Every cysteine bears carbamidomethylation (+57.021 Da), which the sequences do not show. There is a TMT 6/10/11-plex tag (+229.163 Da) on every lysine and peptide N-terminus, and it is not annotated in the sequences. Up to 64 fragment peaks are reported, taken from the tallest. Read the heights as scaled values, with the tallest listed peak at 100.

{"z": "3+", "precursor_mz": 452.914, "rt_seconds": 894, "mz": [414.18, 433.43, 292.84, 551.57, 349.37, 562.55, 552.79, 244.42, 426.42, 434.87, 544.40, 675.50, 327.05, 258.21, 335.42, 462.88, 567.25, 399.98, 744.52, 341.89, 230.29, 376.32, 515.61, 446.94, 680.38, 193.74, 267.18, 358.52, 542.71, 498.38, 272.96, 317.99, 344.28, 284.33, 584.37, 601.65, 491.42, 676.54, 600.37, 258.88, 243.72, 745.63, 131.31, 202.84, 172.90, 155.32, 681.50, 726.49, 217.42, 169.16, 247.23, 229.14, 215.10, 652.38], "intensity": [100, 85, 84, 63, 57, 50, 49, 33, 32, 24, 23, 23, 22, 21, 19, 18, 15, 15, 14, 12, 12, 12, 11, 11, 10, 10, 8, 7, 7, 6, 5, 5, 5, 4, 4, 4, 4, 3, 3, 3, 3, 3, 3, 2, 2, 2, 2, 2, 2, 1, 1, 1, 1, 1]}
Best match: RES(ph)IEGK, probability 0.99
Modified residues: phosphorylation on S3
Explained intensity: 59%
Bond coverage: 6 of 6
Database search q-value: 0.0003
From protein: Lysine-specific demethylase 3B (KDM3B, Q7LBC6)
Protein's organism: Homo sapiens
Measured neutral mass: 1355.720 Da
Order not fixed by the main ion series: none
Annotated peaks: 414.18 is b5-H3PO4++; 433.43 is y2; 292.84 is b3-H3PO4++; 349.37 is b4-H3PO4++; 562.55 is y3; 544.40 is y3-H2O; 675.50 is y4; 258.21 is b2++; 462.88 is b5++; 744.52 is y5-H3PO4; 341.89 is b3++; 376.32 is y1; 515.61 is b2; 193.74 is b1++; 498.38 is b2-NH3; 584.37 is b3-H3PO4; 491.42 is b6++; 676.54 is y4 13C; 745.63 is y5-H3PO4 13C

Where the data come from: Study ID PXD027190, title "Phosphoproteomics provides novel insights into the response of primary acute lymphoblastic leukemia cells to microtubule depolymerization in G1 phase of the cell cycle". In terms of species, the sample is from Homo sapiens. Recorded for this sample: strain: ALL-5 primary acute lymphoblastic leukemia cells; material: cells (G1 phase, elutriated); health: acute lymphoblastic leukemia; medium: Iscove's Modified Dulbecco's Medium with supplements; extract: phosphopeptide enriched (TiO2 and Fe-NTA). The proteins had been digested by trypsin. Measurements were performed with Orbitrap Fusion Lumos as the instrument. Fragments were measured at unit resolution, so match them within 0.5 m/z.